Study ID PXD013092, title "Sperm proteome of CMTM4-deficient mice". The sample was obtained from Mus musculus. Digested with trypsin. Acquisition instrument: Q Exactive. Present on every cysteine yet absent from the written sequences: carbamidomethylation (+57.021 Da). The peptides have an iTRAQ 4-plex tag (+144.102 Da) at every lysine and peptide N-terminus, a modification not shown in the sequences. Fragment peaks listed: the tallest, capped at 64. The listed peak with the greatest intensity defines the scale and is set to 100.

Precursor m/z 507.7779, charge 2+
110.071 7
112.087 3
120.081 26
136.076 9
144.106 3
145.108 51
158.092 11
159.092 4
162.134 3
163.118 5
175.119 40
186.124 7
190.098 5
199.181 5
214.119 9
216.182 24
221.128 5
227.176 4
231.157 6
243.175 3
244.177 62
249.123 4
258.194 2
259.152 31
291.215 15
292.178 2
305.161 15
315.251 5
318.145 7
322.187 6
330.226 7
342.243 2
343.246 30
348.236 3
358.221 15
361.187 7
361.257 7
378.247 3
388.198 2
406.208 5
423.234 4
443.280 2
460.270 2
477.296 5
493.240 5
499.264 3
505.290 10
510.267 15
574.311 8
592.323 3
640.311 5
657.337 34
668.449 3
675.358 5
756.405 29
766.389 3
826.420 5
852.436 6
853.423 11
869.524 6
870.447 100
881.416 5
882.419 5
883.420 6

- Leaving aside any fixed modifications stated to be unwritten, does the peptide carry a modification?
  Modifications to report: none.

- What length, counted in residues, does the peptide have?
  A total of 7 residues.

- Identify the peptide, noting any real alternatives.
  NVFSTFR, 99%

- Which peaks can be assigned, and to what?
  112.087 [immonium R-17]; 120.081 [immonium F]; 145.108 [tag ion]; 158.092 [y1-17]; 175.119 [y1]; 231.157 [a1]; 259.152 [b1]; 305.161 [y2-17]; 322.187 [y2]; 330.226 [a2]; 358.221 [b2]; 406.208 [y3-17]; 423.234 [y3]; 477.296 [a3]; 493.240 [y4-17]; 499.264 [p-17^2]; 505.290 [b3]; 510.267 [y4]; 574.311 [b4-18]; 592.323 [b4]; 640.311 [y5-17]; 657.337 [y5]; 675.358 [b5-18]; 756.405 [y6]

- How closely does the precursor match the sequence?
  Calculated m/z: 507.7781; error: -0.4 ppm.

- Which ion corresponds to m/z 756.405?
  You are looking at y6 at m/z 756.405, which corresponds to the last 6 residues (VFSTFR), charge 1+.

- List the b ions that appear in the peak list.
  b1, b2, b3 and b4.